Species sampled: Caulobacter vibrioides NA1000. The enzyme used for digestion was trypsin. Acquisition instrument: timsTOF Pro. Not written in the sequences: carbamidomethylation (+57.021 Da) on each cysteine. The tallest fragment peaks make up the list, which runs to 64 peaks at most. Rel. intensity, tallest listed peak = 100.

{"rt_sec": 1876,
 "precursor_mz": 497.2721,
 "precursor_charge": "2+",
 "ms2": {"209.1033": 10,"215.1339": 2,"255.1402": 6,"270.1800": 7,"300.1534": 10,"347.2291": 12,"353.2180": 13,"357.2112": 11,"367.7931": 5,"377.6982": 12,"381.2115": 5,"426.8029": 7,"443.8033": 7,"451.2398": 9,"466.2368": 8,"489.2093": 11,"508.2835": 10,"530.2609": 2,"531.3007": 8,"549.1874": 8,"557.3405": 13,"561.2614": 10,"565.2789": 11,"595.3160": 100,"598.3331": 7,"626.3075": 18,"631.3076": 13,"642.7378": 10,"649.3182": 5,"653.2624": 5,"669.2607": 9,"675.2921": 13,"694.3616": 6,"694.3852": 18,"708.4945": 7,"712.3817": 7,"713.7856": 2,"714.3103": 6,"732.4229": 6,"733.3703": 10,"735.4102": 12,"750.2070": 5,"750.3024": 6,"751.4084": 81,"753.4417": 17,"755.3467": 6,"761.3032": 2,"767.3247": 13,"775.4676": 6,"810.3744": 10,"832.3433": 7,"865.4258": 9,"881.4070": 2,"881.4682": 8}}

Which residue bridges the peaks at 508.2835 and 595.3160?
The gap amounts to 87.0325; the matching residue is serine (S) at residue mass 87.0320.

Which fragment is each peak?
y4: 508.28
y5: 595.32
y6: 694.39
y7: 751.41
b3: 300.15
b6: 649.32
b4-H2O: 381.21
b6-H2O: 631.31
a2: 215.13
int(LGV): 270.18
int(LGVS): 357.21

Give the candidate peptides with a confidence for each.
ELGVSYLGR
Confidence in the match: 99%

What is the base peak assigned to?
Peak at m/z 595.3160, assigned y5: the last 5 residues (SYLGR), charge 1+.

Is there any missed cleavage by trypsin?
Zero.

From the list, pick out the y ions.
y4, y5, y6 and y7.

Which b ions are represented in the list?
b3 and b6.